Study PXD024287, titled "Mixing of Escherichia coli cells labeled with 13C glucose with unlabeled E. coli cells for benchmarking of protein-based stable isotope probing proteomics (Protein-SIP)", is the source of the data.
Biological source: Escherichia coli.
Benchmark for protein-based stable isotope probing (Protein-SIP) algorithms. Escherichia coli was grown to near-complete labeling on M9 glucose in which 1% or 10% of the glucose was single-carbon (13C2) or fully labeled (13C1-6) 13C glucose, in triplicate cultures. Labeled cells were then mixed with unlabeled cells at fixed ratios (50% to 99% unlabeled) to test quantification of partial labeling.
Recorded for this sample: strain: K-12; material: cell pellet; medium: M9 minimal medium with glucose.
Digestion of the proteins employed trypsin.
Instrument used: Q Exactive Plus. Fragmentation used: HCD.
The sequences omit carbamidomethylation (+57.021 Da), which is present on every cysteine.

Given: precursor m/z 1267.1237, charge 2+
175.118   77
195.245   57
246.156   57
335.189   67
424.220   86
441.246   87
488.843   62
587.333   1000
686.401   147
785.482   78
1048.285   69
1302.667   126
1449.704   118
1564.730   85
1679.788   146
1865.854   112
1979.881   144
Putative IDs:
* AAGIQINWDDFSDLSDVVPLMAR - 90%
Modifications: none; Share of listed intensity explained: 73%; Bonds covered: 8 of 22; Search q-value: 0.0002; Protein: Phosphogluconate dehydratase (edd, P0ADF7); Location: 313-335; Measured neutral mass: 2532.233 Da; Order taken from the database: A1-Q5, I6-N7, D9-F11, S12-V17, P19-M21
Labelled peaks: {"y1": 175.118, "y2": 246.156, "b5-NH3": 424.220, "b5": 441.246, "y5": 587.333, "y6": 686.401, "y12": 1302.667, "y15": 1679.788, "y16": 1865.854}